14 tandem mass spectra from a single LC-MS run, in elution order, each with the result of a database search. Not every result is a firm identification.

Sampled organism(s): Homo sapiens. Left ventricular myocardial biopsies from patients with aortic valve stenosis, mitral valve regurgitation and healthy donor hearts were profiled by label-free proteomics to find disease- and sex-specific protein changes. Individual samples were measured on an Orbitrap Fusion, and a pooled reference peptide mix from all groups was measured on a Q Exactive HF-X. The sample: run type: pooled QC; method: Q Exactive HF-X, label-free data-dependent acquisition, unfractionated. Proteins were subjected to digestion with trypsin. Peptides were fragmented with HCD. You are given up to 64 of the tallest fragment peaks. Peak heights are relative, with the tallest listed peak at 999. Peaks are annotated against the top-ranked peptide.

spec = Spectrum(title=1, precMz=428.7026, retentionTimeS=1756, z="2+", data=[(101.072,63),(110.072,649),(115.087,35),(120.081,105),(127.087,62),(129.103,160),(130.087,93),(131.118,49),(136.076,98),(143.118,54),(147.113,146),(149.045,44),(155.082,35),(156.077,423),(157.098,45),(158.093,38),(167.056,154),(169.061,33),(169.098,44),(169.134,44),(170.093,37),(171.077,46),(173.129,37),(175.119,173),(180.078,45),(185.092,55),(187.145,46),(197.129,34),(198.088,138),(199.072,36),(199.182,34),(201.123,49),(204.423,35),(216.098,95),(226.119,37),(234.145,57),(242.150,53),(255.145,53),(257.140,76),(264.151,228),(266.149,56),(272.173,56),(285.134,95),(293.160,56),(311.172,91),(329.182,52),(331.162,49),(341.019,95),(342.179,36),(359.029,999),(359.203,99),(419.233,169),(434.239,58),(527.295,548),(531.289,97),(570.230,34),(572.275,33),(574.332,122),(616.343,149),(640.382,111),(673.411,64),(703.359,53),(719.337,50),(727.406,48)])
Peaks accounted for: no ion series assigned
Peptide call: no confident match

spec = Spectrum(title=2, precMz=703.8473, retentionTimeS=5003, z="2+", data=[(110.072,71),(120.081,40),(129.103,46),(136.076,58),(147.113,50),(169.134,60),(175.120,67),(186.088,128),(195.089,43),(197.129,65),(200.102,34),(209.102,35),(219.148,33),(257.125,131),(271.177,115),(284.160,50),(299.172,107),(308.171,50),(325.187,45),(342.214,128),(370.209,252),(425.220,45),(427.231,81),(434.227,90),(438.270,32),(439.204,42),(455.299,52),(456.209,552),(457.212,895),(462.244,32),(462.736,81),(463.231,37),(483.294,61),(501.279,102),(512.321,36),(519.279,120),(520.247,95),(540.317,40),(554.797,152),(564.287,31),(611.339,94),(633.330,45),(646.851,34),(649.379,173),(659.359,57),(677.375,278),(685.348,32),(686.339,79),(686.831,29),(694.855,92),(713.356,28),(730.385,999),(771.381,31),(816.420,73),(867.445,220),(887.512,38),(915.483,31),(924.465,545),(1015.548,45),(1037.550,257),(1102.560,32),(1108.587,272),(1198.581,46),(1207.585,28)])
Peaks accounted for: 136.08 (imm. Y), 175.12 (y1+), 200.10 (b2+), 501.28 (y4+), 686.34 (b6-H2O+), 694.86 (precursor-H2O++), 816.42 (y7+), 915.48 (y8+), 1207.59 (y10+)
Peptide call: QAYEVLSDPQTR
How sure: 20%
Other candidates: KSTPSTGSPSQSSR (prob. 10%)

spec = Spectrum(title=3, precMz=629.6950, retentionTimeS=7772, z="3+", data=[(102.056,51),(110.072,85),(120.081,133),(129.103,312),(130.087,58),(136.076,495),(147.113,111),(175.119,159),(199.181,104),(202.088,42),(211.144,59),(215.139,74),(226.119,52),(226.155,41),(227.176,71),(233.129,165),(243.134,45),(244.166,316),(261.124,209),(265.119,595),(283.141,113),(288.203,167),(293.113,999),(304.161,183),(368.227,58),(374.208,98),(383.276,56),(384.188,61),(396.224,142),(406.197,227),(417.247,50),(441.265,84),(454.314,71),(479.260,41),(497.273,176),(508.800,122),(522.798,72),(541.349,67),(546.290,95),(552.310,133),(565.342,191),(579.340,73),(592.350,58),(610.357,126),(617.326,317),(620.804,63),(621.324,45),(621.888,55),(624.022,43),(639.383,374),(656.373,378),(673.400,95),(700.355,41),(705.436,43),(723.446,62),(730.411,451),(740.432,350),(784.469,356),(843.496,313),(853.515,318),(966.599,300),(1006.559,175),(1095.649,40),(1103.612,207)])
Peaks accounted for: 102.06 (imm. E), 136.08 (imm. Y), 175.12 (y1+), 288.20 (y2+), 374.21 (internal PYI), 383.28 (b3+), 417.25 (y3+), 441.27 (b8++), 454.31 (b4+), 522.80 (b9++), 541.35 (b5+), 546.29 (y4+), 552.31 (y9++), 579.34 (b10++), 617.33 (y5+), 624.02 (precursor-NH3+++), 656.37 (b6+), 730.41 (y6+), 784.47 (b7+), 843.50 (y7+), 1006.56 (y8+), 1103.61 (y9+)
Peptide call: RILASDKPYILAEELR
How sure: 99%

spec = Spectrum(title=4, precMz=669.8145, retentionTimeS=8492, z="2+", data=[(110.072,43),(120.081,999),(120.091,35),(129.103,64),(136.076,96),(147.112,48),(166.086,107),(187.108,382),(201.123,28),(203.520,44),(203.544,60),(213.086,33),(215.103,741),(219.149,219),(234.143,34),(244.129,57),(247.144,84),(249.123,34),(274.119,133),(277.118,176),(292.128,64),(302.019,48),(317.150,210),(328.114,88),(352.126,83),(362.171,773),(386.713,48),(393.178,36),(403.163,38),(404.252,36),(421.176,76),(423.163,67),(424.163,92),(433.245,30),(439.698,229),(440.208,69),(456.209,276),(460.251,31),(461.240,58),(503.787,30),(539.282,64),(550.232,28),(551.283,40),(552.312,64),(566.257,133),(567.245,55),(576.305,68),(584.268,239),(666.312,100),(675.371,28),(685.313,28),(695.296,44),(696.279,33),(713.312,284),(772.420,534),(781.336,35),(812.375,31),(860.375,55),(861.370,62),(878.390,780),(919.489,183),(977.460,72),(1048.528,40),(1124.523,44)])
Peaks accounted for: 120.08 (imm. F), 166.09 (y1+), 187.11 (a2+), 213.09 (internal PD), 215.10 (b2+), 219.15 (internal VF-CO), 244.13 (internal DK), 247.14 (internal VF), 277.12 (y2-H2O+), 328.11 (internal PDD), 362.17 (b3+), 433.25 (a4+), 439.70 (y7++), 456.21 (internal PDDK), 461.24 (b4+), 551.28 (y4+), 584.27 (internal PDDKQ), 666.31 (y5+), 713.31 (internal PDDKQE), 781.34 (y6+), 860.38 (y7-H2O+), 861.37 (y7-NH3+), 878.39 (y7+), 977.46 (y8+), 1124.52 (y9+)
Peptide call: DVFVPDDKQEF
How sure: 99%

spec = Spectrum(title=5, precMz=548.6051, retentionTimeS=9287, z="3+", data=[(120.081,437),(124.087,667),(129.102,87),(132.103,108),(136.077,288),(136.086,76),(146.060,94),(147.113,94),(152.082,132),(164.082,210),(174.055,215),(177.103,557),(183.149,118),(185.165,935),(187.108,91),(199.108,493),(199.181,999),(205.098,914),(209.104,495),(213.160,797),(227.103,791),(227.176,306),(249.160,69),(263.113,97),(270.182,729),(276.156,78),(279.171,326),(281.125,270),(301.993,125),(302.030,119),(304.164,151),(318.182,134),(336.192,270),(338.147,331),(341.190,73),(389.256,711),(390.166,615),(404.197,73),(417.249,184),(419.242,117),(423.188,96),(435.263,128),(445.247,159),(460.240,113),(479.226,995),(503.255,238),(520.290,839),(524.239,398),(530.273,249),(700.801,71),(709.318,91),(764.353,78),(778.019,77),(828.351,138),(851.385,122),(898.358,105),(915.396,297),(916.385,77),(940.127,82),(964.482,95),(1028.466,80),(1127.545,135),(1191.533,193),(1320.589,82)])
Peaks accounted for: 129.10 (y1-H2O+), 136.08 (imm. Y), 147.11 (y1+), 199.18 (a2+), 227.18 (b2+), 276.16 (y2+), 423.19 (y3+), 435.26 (b4-H2O+), 460.24 (y4-CH4SO+), 524.24 (y4+), 700.80 (y11-NH3++), 709.32 (y11++), 764.35 (y6-CH4SO+), 828.35 (y6+), 851.39 (y7-CH4SO+), 898.36 (y7-NH3+), 915.40 (y7+), 1028.47 (y8+), 1127.55 (y9-CH4SO+), 1191.53 (y9+), 1320.59 (y10+)
Peptide call: ILPEYLSNW[+3.9949]TM[+15.9949]EK
How sure: 75%

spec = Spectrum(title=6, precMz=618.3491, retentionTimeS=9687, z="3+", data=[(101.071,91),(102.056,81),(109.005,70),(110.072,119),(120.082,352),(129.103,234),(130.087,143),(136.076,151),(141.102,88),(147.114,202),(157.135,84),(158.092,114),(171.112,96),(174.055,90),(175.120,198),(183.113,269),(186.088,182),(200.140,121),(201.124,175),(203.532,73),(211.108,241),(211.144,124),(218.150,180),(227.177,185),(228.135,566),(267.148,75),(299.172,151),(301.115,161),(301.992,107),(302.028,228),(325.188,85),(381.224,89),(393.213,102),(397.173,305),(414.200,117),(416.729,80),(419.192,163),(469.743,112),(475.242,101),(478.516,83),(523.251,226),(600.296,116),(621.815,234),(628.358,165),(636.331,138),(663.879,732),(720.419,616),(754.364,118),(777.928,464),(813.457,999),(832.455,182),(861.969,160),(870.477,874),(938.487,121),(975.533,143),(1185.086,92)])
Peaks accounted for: 129.10 (y1-H2O+), 130.09 (y1-NH3+), 147.11 (y1+), 158.09 (internal NA-CO), 186.09 (internal NA), 200.14 (a2+), 201.12 (y2-NH3+), 211.11 (b2-NH3+), 211.14 (internal PL), 218.15 (y2+), 228.14 (b2+), 299.17 (b3+), 301.12 (internal NAD), 397.17 (b4-NH3+), 414.20 (b4+), 416.73 (y7++), 419.19 (y3-NH3+), 523.25 (y4+), 628.36 (y11++), 636.33 (y5+), 663.88 (y12++), 720.42 (y13++), 777.93 (y14++), 813.46 (y15++), 832.46 (y7+), 861.97 (y16-NH3++), 870.48 (y16++)
Peptide call: INADIAGRPLPVISW[+31.9898]AK
How sure: 90%

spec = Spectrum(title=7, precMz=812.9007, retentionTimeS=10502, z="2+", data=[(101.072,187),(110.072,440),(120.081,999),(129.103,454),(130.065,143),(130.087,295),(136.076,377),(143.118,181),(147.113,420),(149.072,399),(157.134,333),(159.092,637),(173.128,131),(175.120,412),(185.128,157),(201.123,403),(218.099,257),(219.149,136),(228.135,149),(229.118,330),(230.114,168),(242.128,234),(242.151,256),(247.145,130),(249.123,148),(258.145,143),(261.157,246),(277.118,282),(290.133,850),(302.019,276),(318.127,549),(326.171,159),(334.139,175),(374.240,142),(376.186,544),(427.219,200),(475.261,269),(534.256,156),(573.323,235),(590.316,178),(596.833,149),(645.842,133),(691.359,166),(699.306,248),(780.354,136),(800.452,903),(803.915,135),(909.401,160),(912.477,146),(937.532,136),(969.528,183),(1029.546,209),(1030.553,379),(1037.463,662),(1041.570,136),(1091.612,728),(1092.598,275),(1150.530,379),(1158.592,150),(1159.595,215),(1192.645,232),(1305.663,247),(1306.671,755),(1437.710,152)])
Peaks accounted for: 101.07 (imm. Q), 120.08 (imm. F), 129.10 (y1-H2O+), 130.09 (y1-NH3+), 147.11 (y1+), 159.09 (imm. W), 261.16 (y2+), 290.13 (a2+), 318.13 (b2+), 326.17 (internal PLD), 374.24 (y3+), 427.22 (internal PLDT), 590.32 (y5+), 800.45 (y7+), 1029.55 (y9+), 1030.55 (y9+ 13C), 1158.59 (y10+), 1159.60 (y10+ 13C), 1305.66 (y11+), 1306.67 (y11+ 13C)
Peptide call: WMFETQPLDTINK via the M+2 peak
How sure: 95%
Other candidates: WMFETQ[+0.9840]PLDTINK via the M+1 peak (prob. 5%)

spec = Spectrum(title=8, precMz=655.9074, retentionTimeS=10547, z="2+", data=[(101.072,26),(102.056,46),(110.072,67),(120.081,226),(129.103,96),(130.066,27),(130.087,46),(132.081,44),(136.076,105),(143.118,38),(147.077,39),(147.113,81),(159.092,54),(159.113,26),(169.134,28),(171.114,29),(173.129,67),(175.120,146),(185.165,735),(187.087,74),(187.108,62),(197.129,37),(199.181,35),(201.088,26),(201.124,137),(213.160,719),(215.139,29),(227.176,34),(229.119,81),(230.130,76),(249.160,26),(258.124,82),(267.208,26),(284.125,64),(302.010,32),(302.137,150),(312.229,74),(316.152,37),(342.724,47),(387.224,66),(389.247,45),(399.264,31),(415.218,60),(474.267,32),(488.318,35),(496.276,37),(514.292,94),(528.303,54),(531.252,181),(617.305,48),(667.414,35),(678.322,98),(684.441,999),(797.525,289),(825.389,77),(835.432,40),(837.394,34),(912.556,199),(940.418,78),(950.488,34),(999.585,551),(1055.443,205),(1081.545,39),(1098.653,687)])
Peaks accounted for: 159.11 (internal VS-CO), 169.13 (internal PV-CO), 175.12 (y1+), 185.17 (a2+), 187.11 (internal VS), 197.13 (internal PV), 201.12 (internal DI-CO), 213.16 (b2+), 215.14 (internal LT), 229.12 (internal DI), 284.13 (internal VSD-H2O), 302.14 (internal VSD), 312.23 (b3+), 316.15 (internal SDI), 342.72 (y6++), 389.25 (y3+), 399.26 (b4+), 415.22 (internal VSDI), 488.32 (y4+), 496.28 (b5-H2O+), 514.29 (b5+), 667.41 (y6-NH3+), 684.44 (y6+), 797.53 (y7+), 912.56 (y8+), 999.59 (y9+), 1098.65 (y10+)
Peptide call: LVVSDIPVVLTR
How sure: 99%

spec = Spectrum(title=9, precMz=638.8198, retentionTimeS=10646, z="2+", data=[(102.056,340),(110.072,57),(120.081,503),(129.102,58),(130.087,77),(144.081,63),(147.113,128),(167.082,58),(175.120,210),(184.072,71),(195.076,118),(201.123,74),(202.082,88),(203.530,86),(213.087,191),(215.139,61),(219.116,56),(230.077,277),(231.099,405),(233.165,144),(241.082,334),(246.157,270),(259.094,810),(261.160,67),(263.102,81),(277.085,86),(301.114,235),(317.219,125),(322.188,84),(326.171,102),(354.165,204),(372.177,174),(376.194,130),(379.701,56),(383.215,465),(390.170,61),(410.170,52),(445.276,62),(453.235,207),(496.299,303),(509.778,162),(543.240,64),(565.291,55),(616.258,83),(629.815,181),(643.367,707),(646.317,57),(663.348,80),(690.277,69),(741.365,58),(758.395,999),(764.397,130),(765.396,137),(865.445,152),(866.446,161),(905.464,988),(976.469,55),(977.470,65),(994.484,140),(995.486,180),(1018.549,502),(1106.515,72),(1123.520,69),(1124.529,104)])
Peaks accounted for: 102.06 (a1+), 110.07 (imm. H), 120.08 (imm. F), 175.12 (y1+), 231.10 (a2+), 233.17 (internal LF-CO), 241.08 (b2-H2O+), 246.16 (y2+), 259.09 (b2+), 261.16 (internal LF), 263.10 (internal FD), 322.19 (y5++), 354.17 (b3-H2O+), 372.18 (b3+), 379.70 (y6++), 383.22 (y3+), 410.17 (internal FDF), 453.24 (y7++), 496.30 (y4+), 509.78 (y8++), 565.29 (y9-H2O++), 616.26 (b5-H2O+), 629.82 (precursor-H2O++), 643.37 (y5+), 741.37 (y6-NH3+), 758.40 (y6+), 905.46 (y7+), 1018.55 (y8+)
Peptide call: EELFDFLHAR
How sure: 99%

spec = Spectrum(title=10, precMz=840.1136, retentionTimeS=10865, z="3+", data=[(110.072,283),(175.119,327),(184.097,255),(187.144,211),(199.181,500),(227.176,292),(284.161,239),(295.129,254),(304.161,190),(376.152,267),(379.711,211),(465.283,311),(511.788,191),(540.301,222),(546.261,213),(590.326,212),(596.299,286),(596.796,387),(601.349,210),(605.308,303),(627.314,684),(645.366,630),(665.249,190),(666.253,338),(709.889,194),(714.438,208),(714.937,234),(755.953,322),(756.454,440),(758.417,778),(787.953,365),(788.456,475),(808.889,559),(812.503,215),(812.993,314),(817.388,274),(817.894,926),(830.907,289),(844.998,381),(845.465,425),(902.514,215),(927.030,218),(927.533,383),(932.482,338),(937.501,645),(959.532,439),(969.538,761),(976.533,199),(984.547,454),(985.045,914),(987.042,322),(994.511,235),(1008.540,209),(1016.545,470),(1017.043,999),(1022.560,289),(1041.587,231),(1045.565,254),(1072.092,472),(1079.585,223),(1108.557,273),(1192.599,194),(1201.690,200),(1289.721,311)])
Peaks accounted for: 175.12 (y1+), 304.16 (y2+), 376.15 (b2+), 511.79 (y9++), 540.30 (y10++), 546.26 (b4+), 627.31 (y5+), 645.37 (y12++), 709.89 (y13++), 937.50 (y17++), 987.04 (y18++), 1022.56 (y9+), 1072.09 (y20++), 1079.59 (y10+), 1289.72 (y12+)
Peptide call: K[+100.0160]M[+15.9949]GLVDQLVEPLGPGLKPPEER
How sure: 40%

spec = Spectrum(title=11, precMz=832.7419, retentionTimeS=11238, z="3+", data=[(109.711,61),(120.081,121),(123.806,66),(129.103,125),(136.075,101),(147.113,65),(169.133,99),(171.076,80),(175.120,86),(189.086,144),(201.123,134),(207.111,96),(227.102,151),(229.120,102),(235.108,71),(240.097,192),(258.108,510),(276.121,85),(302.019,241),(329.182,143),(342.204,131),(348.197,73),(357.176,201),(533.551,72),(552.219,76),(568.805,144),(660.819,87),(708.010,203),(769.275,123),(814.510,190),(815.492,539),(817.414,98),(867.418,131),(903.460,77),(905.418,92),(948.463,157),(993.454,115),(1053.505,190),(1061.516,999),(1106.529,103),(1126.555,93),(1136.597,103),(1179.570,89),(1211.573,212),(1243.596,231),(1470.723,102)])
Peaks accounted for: 120.08 (imm. F), 136.08 (imm. Y), 171.08 (b2-H2O+), 175.12 (y1+), 189.09 (b2+), 227.10 (internal PE), 258.11 (b3-H2O+), 276.12 (b3+), 342.20 (internal LVE), 357.18 (b4-H2O+), 817.41 (y14++), 948.46 (y16++), 993.45 (y9+), 1061.52 (y18++), 1106.53 (y10+), 1243.60 (y11+), 1470.72 (y13+)
Peptide call: TSSVPEYVYNLHLVEN[+0.9840]DFVGGR
How sure: 75%

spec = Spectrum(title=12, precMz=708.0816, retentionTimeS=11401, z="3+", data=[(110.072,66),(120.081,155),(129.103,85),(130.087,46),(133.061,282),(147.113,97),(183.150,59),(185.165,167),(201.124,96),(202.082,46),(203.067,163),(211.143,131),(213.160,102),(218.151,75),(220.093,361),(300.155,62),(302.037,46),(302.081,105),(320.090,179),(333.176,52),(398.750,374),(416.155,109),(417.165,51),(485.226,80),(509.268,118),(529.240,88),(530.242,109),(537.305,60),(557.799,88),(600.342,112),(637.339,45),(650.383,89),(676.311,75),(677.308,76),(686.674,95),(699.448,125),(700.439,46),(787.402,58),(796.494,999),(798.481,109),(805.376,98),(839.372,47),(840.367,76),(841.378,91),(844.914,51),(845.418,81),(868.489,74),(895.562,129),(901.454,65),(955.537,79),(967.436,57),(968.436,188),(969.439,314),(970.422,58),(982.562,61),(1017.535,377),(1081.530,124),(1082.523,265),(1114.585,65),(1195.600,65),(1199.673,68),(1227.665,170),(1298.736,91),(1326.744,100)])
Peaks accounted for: 129.10 (y1-H2O+), 130.09 (y1-NH3+), 147.11 (y1+), 185.17 (a2+), 213.16 (b2+), 398.75 (y7++), 537.31 (internal PPQLT), 650.38 (internal PPQLTI), 796.49 (y7+), 895.56 (y8+), 955.54 (y17++), 1017.54 (b9+), 1114.59 (b10+), 1199.67 (a11+), 1227.67 (b11+), 1326.74 (b12+)
Peptide call: LVNQQLLADPLVPPQLTIK with a sodium ion in place of a proton (+21.982 Da) (unlocalised)
How sure: 40%

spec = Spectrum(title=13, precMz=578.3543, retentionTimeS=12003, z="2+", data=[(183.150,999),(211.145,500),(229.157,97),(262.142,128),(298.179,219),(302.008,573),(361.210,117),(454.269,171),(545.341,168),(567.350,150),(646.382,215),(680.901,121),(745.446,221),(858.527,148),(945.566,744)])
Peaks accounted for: 183.15 (a2+), 211.15 (b2+), 262.14 (y2+), 298.18 (b3+), 361.21 (y3+), 646.38 (y6+), 745.45 (y7+), 858.53 (y8+), 945.57 (y9+)
Peptide call: PLSIVTALVDK
How sure: 99%

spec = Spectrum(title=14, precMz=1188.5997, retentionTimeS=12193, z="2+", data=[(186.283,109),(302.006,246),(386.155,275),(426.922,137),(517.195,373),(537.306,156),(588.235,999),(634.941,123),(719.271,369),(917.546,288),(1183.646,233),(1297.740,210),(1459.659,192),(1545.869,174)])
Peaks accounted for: 386.16 (b3+), 517.20 (b4+), 537.31 (y4+), 588.24 (b5+), 719.27 (b6+), 917.55 (y8+), 1183.65 (y10+), 1459.66 (b12+)
Peptide call: [+27.9949]-IEDMAMLTFLHEPAVLYNLK
How sure: 40%